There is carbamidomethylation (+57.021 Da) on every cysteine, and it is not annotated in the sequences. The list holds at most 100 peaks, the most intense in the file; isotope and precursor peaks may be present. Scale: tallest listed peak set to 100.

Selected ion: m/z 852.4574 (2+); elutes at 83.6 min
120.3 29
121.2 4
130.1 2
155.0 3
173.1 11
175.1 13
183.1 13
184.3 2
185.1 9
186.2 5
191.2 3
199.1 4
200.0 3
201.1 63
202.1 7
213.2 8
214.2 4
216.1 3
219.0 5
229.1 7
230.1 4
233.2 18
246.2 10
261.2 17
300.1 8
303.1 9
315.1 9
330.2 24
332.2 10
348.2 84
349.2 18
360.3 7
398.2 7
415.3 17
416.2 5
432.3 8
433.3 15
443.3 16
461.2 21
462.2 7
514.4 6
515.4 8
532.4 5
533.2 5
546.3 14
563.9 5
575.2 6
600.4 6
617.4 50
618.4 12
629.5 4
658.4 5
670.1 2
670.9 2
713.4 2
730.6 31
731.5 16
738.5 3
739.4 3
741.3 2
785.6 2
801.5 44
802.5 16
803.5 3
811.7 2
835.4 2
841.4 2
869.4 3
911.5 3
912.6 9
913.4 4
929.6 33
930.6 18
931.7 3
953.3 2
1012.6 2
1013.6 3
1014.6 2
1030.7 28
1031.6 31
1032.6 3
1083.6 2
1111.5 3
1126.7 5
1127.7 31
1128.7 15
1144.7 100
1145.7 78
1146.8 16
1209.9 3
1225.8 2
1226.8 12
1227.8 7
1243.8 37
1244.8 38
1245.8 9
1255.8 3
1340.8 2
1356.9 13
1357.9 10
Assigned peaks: y1 at 175.1 | y2 at 246.2 | y4 at 432.3 | y5 at 546.3 | y6 at 617.4 | y7 at 730.6 | y8 at 801.5 | y9 at 929.6 | y10 at 1030.7 | y11 at 1144.7 | y12 at 1243.8 | y13 at 1356.9 | b2 at 201.1 | b3 at 348.2 | b4 at 461.2 | y2-NH3 at 229.1 | y4-NH3 at 415.3 | y6-NH3 at 600.4 | y7-NH3 at 713.4 | y9-H2O at 911.5 | y9-NH3 at 912.6 | y10-H2O at 1012.6 | y10-NH3 at 1013.6 | y11-H2O at 1126.7 | y12-H2O at 1225.8 | b2-H2O at 183.1 | b3-H2O at 330.2 | b4-H2O at 443.3 | b12-NH3 at 1255.8 | a2 at 173.1 | a4 at 433.3 | a5 at 532.4 | imm(F) at 120.3 | y4-NH3 isotope at 416.2 | b4 isotope at 462.2 | y6 isotope at 618.4 | y7 isotope at 731.5 | y8 isotope at 802.5 | y9-NH3 isotope at 913.4 | y9 isotope at 930.6 | y10-NH3 isotope at 1014.6 | y11 isotope at 1145.7 | y13 isotope at 1357.9
Possible sequences:
- EAFLVNTQAIANSVAR | firm
PTMs: none | Elemental formula: C74H122N22O24 | Calculated monoisotopic mass: 1702.9002 Da | Precursor error: +0.0 ppm | Bond coverage: 13 of 15 | Order taken from the database: E1-A2, S13-V14

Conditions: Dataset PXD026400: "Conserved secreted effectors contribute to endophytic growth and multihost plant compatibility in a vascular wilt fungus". organism=Fusarium oxysporum f. sp. lycopersici 4287. Recorded for this sample: strain: 4287; extract: secreted proteins, 3 kDa cutoff concentrate, in-gel trypsin digest. Peptides were generated by digestion with trypsin. Acquired on LTQ Orbitrap Elite. Fragment masses are of low resolution, good to about 0.5 m/z.